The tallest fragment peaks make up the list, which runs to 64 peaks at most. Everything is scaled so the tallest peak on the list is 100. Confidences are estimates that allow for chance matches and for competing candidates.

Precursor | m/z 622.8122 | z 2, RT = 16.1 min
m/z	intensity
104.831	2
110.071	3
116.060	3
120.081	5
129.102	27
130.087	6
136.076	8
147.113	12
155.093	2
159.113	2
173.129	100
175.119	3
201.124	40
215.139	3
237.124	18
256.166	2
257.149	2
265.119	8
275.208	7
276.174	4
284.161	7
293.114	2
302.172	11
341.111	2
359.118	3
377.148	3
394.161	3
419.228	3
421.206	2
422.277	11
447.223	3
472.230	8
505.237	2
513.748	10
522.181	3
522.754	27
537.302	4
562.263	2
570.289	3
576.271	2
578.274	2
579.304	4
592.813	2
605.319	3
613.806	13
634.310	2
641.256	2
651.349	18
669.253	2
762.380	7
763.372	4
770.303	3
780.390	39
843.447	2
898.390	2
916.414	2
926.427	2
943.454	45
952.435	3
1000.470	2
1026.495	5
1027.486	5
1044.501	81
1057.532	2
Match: SLTYENDFKK, 99%
Molecular formula: C56H85N13O19
Precursor error: +1.1 ppm
Bonds covered: 8 of 9
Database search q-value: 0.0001
Organism: Methanococcus maripaludis
Observed mass: 1243.610 Da
Residues the ladder does not order: S1-L2
Marked peaks:
* 173.129 = a2
* 1044.501 = y8
* 943.454 = y7
* 201.124 = b2
* 780.390 = y6
* 522.754 = y8++
* 129.102 = y1-H2O
* 237.124 = TY-CO internal
* 651.349 = y5
* 613.806 = precursor-H2O++
* 147.113 = y1
* 422.277 = y3
* 302.172 = b3
* 513.748 = y8-H2O++
* 136.076 = imm Y
* 265.119 = TY internal
* 472.230 = y7++
* 284.161 = b3-H2O
* 762.380 = y6-H2O
* 275.208 = y2
* 130.087 = y1-NH3
* 1026.495 = y8-H2O
* 120.081 = imm F
* 537.302 = y4
* 215.139 = LT internal
* 447.223 = b4-H2O
* 522.181 = YEND internal
* 394.161 = TYE internal
* 377.148 = NDF internal
* 359.118 = END internal
* 570.289 = y9-H2O++
* 926.427 = y7-NH3
* 505.237 = NDFK internal
* 293.114 = YE internal
* 341.111 = END-H2O internal
* 576.271 = b5-H2O

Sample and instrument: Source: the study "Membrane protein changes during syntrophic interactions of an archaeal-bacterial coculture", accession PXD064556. The study's record names Nitratidesulfovibrio vulgaris str. Hildenborough and Methanococcus maripaludis S2. Sample conditions: treatment: monoculture; material: whole cells; medium: CCMA medium, anaerobic, 37 °C; time: stationary phase. Digest: trypsin. Which instrument and fragmentation? Orbitrap Exploris 480 and HCD.